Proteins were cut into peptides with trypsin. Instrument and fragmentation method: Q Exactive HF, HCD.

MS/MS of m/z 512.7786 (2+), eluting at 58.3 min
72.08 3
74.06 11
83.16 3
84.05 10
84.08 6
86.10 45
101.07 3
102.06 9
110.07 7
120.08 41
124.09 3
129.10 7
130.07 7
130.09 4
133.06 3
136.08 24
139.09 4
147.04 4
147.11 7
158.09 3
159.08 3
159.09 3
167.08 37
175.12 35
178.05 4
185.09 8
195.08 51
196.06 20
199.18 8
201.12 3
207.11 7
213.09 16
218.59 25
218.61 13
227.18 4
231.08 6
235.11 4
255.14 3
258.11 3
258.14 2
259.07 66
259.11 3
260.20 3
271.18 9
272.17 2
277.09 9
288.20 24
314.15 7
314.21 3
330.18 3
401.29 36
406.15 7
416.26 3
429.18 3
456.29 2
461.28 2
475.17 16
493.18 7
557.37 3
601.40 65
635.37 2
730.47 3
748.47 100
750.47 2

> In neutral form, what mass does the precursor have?
Take the m/z, subtract 1.00728, multiply what remains by 2, and you get 1023.543 Da.

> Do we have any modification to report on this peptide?
Yes, the following: oxidation on M2.

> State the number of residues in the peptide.
8 residues long.

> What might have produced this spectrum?
EM[Oxidation]FSLLLR (confidence 0.99)

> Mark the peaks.
E-H2O immonium 84.05 | L/I immonium 86.10 | a1 102.06 | F immonium 120.08 | y1-NH3 158.09 | y1 175.12 | internal LL-CO 199.18 | internal SL 201.12 | internal FS-CO 207.11 | b2-CH4SO 213.09 | internal LL 227.18 | internal FS 235.11 | b2-H2O 259.07 | y2-NH3 271.18 | b2 277.09 | y2 288.20 | internal SLL 314.21 | y3 401.29 | b3-H2O 406.15 | internal FSLL 461.28 | b4-H2O 493.18 | y5 601.40 | y6-H2O 730.47 | y6 748.47

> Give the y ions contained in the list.
y1, y2, y3, y5 and y6.

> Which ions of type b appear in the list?
b2.